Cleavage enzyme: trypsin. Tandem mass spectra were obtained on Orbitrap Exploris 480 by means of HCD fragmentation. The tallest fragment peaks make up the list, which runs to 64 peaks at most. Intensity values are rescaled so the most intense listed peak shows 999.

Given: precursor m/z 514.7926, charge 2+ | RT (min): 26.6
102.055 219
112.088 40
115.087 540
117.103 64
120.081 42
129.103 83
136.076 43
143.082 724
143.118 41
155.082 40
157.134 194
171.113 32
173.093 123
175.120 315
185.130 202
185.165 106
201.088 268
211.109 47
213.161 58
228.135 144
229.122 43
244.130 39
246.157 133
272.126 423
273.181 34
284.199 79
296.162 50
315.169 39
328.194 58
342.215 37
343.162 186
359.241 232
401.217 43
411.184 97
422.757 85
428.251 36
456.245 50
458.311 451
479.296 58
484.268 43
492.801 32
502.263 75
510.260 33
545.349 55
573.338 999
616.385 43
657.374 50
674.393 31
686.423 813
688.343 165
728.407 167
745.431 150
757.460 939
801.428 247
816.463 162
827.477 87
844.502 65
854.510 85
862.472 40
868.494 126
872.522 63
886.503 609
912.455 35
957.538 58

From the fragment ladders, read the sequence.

Precursor (2+) at m/z 514.7926: neutral mass 1027.571 Da.

y ions in order from the C-terminus, measured from water plus a proton (19.018):
y1 175.120: +156.102 = R
y2 246.157: +71.037 = A
y3 359.241: +113.084 = L/I
y4 458.311: +99.070 = V
y5 573.338: +115.027 = D
y6 686.423: +113.085 = L/I
y7 757.460: +71.037 = A
y8 886.503: +129.043 = E
y9 957.538: +71.035 = A
Intact peptide (MH+) less the final y ion: 71.04 = A

b ions: N-terminus first, starting mass one proton (1.007):
b2 143.082: +142.075 = a mass that would fit A + A
b3 272.126: +129.044 = E
b4 343.162: +71.036 = A
b5 456.245: +113.083 = L/I

The peptide assignment is AAEALDVLAR, for which the calculated mass is 1027.566 Da. The masses do not tell L from I, so that choice is not read from the ladders.

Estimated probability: 0.99
Identified fragments: 102.06: imm E, 112.09: imm R-NH3, 115.09: a(2), 143.08: b(2), 157.13: int AL-CO, 173.09: int AE-CO, 175.12: y(1), 185.13: int AL, 185.17: int VL-CO, 201.09: int AE, 213.16: int VL, 229.12: int LD, 244.13: a(3), 246.16: y(2), 272.13: b(3), 284.20: int VLA, 315.17: a(4), 342.22: y(3)-NH3, 343.16: b(4), 359.24: y(3), 428.25: a(5), 456.25: b(5), 458.31: y(4), 573.34: y(5), 686.42: y(6), 757.46: y(7), 868.49: y(8)-H2O, 886.50: y(8), 957.54: y(9)